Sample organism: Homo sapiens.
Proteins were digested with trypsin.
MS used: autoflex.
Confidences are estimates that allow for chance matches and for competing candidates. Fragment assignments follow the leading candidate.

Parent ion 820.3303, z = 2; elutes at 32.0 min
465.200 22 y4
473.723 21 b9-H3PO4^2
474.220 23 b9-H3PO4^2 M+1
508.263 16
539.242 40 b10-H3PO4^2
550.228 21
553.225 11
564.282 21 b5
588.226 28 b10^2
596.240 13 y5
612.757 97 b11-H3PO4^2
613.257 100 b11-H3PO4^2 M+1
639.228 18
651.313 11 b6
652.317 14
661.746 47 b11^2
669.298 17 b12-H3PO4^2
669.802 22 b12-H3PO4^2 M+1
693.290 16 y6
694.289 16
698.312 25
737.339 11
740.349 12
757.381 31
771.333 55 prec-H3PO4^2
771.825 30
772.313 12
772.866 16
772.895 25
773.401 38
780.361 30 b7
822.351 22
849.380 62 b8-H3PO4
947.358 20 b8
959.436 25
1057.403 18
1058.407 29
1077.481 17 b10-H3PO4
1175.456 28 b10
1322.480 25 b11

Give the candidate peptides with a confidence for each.
#1 HLQQGSES[Phospho]PMM[Oxidation]IGE (near certain)

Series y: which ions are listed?
y4, y5 and y6.

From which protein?
Ubiquitin carboxyl-terminal hydrolase 24 (USP24, Q9UPU5), residues 2597 to 2610.

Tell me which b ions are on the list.
b5, b6, b7, b8, b10 and b11.

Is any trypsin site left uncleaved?
No site was missed.